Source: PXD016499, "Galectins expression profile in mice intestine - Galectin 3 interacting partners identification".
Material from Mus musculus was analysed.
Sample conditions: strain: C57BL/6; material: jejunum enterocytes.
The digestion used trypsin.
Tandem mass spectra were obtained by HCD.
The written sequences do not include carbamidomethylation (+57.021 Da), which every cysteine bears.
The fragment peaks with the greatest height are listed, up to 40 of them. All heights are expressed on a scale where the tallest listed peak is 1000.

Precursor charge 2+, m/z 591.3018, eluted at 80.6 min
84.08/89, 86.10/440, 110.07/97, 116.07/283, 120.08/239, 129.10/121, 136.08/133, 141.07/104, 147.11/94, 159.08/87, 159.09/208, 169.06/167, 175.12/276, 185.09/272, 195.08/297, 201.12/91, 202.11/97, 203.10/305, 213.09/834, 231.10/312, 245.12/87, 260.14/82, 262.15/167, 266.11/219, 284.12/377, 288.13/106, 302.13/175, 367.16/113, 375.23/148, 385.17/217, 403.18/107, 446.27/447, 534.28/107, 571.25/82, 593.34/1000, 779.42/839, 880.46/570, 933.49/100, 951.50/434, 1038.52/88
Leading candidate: (+42.01)-TSATWFALSR (good)
Modified residues: acetylation on the N-terminus | Formula: C54H80N14O16 | Calculated mass: 1180.5877 Da | Error: +1.2 ppm | Matched intensity: 80% | Source protein: Sodium/potassium-transporting ATPase subunit alpha-1 (Atp1a1, Q8VDN2) | Location: 414-423 | Observed mass: 1180.589 Da | Order taken from the database: T1-S2
Assignments:
  175.12 y1
  262.15 y2
  375.23 y3
  446.27 y4
  593.34 y5
  779.42 y6
  880.46 y7
  951.50 y8
  231.10 b2
  302.13 b3
  403.18 b4
  245.12 y2-NH3
  933.49 y8-H2O
  213.09 b2-H2O
  284.12 b3-H2O
  385.17 b4-H2O
  571.25 b5-H2O
  116.07 a1
  203.10 a2
  141.07 SA-H2O internal
  159.08 SA internal
  201.12 LS internal
  288.13 TW internal
  86.10 immonium L/I
  120.08 immonium F
  159.09 immonium W